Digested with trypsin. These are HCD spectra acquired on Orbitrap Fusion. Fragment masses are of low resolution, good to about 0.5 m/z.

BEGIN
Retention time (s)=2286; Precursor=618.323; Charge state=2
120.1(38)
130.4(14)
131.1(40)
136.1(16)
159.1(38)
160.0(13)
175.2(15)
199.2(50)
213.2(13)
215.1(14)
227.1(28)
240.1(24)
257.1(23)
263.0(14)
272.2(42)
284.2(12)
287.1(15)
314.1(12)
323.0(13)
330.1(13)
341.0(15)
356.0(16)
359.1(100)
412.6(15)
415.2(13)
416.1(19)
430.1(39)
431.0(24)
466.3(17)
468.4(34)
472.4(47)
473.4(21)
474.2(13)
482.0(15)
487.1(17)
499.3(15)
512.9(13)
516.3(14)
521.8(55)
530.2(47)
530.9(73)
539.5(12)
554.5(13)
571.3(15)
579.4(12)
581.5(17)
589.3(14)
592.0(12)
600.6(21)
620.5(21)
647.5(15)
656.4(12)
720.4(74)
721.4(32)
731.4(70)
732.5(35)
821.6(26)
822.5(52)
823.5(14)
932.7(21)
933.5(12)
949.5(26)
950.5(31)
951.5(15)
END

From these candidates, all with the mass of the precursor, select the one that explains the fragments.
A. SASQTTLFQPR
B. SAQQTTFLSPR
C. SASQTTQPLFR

B, namely SAQQTTFLSPR. b and y ion matches: 4 for A, 12 for B and 3 for C.

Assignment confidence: near certain
Labelled peaks: 120.1 is F immonium | 131.1 is a2 | 159.1 is b2 | 175.2 is y1 | 272.2 is y2 | 287.1 is b3 | 359.1 is y3 | 415.2 is b4 | 472.4 is y4 | 499.3 is b5-17 | 516.3 is b5 | 539.5 is y9^2 | 720.4 is y6 | 721.4 is y6 M+1 | 821.6 is y7 | 949.5 is y8